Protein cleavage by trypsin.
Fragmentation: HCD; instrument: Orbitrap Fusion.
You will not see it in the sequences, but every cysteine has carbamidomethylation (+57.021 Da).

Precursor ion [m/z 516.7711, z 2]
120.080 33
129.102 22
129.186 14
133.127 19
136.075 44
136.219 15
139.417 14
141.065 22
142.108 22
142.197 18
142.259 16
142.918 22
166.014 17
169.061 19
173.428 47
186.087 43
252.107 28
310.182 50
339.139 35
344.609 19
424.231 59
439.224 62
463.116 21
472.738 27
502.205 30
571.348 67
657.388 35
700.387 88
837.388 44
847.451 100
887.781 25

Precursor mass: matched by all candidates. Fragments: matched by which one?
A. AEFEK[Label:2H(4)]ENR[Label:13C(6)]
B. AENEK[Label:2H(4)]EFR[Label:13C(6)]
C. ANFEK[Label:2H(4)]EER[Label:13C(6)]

Candidate C, ANFEK[Label:2H(4)]EER[Label:13C(6)].

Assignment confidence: 99%
Peak assignments:
847.451  y6
700.387  y5
571.348  y4
439.224  y3
424.231  y6^2
310.182  y2
186.087  b2
120.080  imm. F
472.738  y7-NH3^2
169.061  b2-NH3